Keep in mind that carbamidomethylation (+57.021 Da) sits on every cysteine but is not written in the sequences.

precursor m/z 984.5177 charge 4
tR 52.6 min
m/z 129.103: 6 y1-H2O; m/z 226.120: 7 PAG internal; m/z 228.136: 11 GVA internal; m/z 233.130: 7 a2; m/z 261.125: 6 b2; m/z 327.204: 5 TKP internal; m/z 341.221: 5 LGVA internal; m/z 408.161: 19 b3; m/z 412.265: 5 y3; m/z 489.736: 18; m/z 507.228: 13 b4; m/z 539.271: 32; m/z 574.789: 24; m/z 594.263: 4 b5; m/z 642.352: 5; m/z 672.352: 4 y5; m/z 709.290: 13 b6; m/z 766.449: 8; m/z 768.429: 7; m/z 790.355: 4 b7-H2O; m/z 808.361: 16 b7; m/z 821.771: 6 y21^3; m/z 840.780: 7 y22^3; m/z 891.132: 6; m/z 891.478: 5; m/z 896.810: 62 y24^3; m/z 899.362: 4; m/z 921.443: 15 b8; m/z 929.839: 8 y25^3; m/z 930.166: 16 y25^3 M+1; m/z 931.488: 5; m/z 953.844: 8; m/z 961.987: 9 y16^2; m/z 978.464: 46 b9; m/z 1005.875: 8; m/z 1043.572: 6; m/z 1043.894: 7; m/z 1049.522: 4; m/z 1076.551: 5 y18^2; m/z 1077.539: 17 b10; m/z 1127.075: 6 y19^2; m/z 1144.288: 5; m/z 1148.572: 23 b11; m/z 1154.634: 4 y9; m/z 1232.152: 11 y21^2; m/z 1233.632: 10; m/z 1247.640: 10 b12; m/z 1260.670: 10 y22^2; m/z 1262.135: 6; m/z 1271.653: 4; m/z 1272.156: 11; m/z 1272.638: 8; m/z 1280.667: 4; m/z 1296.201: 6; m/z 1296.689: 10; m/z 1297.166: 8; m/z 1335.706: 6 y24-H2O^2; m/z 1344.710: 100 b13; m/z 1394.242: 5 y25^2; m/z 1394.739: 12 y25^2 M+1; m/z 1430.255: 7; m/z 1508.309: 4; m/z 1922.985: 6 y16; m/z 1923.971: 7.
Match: PYM(+15.99)VSDVLGVAVPAGPLTTKPDYAGHQLQQIMEHKK
Posterior probability: 99%
Mods: oxidation on M3; Molecular formula: C176H280N46O52S2; Calculated monoisotopic mass: 3934.0121 Da; Precursor error: +7.5 ppm; Matched intensity: 68%; Backbone bonds with an ion: 20 of 35; Protein: Snurportin-1 (SNUPN, O95149); Location: 279-314; Taxon: Homo sapiens; Precursor neutral mass: 3934.042 Da; Order not shown by the fragments: P1-Y2, P16-L17, T19-K20, P21-Q27, L28-I31, M32-E33, H34-K36

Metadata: Biological source: Homo sapiens. The peptides come from proteins digested with trypsin. The peptide ions were fragmented by HCD.